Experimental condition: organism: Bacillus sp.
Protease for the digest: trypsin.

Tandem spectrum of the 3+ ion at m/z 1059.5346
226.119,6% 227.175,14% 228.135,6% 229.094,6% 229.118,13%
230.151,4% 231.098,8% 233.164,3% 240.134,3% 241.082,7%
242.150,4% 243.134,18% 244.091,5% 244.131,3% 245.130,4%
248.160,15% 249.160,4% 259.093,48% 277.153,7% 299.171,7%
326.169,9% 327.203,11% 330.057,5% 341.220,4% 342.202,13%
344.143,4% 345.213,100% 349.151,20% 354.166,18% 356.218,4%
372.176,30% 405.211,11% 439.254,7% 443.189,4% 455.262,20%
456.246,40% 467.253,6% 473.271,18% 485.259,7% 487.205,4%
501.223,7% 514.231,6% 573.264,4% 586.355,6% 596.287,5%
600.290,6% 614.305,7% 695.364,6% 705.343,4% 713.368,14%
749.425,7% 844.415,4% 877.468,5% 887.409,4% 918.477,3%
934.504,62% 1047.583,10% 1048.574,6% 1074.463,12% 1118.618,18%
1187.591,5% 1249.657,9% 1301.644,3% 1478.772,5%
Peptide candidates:
- EEIIEVMDDLLANNVDIMAIGQYLQPTK picked at isotope +1, probability 90%
Mods: none; Formula: C139H227N33O47S2; Monoisotopic mass: 3174.5829 Da; Intensity explained: 87%; Measured neutral mass: 3175.582 Da (M+1 peak); Stretches of unproven order: L10-I17, T27-K28
Fragment ions: y2 at 248.160; y3 at 345.213; y4 at 473.271; y5 at 586.355; y6 at 749.425; y7 at 877.468; y8 at 934.504; y9 at 1047.583; y10 at 1118.618; y11 at 1249.657; b2 at 259.093; b3 at 372.176; b4 at 485.259; b5 at 614.305; b6 at 713.368; b7 at 844.415; b9 at 1074.463; y2-H2O at 230.151; y3-H2O at 327.203; y4-H2O at 455.262; y4-NH3 at 456.246; y4-H2O 2+ at 228.135; b2-H2O at 241.082; b3-H2O at 354.166; b4-H2O at 467.253; b5-H2O at 596.287; b6-H2O at 695.364; a2 at 231.098; int QP at 226.119; int II at 227.175; int NN at 229.094; int EV at 229.118; int LQ at 242.150; int EI at 243.134; int IM at 245.130; int YL-CO at 249.160; int YL at 277.153; int LAN at 299.171; int IEV at 342.202; int DDL at 344.143; int GQY at 349.151; int EII at 356.218; int QYL at 405.211; int NNVD at 443.189